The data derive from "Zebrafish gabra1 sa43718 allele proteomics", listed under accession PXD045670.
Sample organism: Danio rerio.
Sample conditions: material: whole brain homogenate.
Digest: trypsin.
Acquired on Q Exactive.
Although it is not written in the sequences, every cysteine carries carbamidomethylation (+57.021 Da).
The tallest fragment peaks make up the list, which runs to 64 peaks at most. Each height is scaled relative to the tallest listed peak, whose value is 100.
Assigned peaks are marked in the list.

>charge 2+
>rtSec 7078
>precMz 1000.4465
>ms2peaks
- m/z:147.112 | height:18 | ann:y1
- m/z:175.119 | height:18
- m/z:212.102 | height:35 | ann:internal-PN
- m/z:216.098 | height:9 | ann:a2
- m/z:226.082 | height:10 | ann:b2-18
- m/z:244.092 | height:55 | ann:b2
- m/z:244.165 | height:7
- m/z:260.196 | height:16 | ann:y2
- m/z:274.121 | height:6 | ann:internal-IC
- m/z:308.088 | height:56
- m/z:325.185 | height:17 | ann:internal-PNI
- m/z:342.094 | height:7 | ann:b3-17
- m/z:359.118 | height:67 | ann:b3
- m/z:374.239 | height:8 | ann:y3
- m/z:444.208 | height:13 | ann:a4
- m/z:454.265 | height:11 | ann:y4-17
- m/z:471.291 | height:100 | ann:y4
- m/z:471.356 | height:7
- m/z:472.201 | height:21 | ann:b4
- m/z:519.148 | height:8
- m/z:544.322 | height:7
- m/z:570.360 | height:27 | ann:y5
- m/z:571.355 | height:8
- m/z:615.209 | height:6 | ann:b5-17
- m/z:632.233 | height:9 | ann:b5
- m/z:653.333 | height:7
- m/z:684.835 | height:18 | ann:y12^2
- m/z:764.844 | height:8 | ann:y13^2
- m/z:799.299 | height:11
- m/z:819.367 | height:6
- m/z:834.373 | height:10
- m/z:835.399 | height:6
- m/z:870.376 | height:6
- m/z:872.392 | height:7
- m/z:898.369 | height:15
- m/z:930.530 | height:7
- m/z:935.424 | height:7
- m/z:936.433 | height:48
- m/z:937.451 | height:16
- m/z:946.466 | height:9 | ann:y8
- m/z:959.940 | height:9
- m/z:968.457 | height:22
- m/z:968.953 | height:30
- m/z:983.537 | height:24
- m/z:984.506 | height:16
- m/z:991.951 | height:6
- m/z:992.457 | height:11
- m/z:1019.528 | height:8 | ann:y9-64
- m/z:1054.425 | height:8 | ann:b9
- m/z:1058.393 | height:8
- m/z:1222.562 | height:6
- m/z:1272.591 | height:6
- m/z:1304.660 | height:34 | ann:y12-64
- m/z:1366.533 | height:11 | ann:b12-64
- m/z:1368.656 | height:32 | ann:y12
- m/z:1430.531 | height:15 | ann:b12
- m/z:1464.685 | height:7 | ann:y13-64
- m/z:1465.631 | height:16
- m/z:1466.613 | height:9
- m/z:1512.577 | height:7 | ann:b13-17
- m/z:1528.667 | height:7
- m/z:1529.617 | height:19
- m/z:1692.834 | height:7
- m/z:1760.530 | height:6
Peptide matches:
  NEDICPSTHNM[Oxidation]DVPNIK	99%
Theoretical neutral mass: 1998.8775 Da; Bonds covered: 10 of 16; From protein: Eukaryotic translation initiation factor 5A-2 isoform X1 (eif5a2, A0AC58GMW1); Protein positions: 70-86; Species: Danio rerio; Measured neutral mass: 1998.878 Da